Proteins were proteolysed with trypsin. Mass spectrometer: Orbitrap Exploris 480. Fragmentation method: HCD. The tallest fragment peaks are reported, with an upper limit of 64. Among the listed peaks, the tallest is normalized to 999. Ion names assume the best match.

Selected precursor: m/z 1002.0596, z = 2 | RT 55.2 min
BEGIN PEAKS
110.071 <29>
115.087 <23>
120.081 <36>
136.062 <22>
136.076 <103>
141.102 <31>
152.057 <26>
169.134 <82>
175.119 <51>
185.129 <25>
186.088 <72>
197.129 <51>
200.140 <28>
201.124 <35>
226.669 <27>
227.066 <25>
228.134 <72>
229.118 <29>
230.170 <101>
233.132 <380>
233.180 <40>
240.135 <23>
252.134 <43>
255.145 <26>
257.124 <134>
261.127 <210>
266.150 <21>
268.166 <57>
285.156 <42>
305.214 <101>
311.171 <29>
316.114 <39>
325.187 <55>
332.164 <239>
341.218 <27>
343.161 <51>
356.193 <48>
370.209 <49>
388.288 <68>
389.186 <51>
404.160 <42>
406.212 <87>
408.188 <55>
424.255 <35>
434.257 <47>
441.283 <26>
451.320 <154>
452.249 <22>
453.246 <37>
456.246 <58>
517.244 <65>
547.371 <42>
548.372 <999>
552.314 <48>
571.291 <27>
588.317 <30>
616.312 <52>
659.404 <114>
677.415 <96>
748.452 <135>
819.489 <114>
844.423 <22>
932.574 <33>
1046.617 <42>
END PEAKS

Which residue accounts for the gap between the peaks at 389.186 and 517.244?
Delta = 128.058; match: glutamine (Q) (residue mass 128.059).

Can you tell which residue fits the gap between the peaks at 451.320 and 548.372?
The interval measures 97.052 and matches proline (P), residue mass 97.053.

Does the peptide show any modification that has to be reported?
Modified: yes (oxidation on M1 and a TMTpro tag on K16).

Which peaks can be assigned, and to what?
[(185.129, "internal IA"), (186.088, "internal GQ"), (197.129, "b2-CH4SO+"), (200.140, "internal QV-CO"), (201.124, "internal LD-CO"), (228.134, "internal QV"), (229.118, "internal LD"), (233.132, "a2+"), (257.124, "internal AGQ"), (261.127, "b2+"), (268.166, "b3-CH4SO+"), (285.156, "internal GQV"), (305.214, "tag ion"), (325.187, "b4-CH4SO+"), (332.164, "b3+"), (341.218, "internal QVL"), (343.161, "internal DIN"), (356.193, "internal AGQV"), (370.209, "internal IAGQ"), (389.186, "b4+"), (451.320, "y1+"), (453.246, "b5-CH4SO+"), (456.246, "internal QVLD"), (517.244, "b5+"), (548.372, "y2+"), (552.314, "b6-CH4SO+"), (588.317, "a6+"), (616.312, "b6+"), (659.404, "y3-H2O+"), (677.415, "y3+"), (748.452, "y4+"), (819.489, "y5+"), (844.423, "b8+"), (932.574, "y6+"), (1046.617, "y7+")]

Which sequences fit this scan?
M[Oxidation]IAGQVLDINLAAEPK[TMTpro] - 0.99

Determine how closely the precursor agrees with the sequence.
The mass error is -2.3 ppm, as the calculated m/z is 1002.0620.

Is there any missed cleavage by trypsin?
No missed cleavages.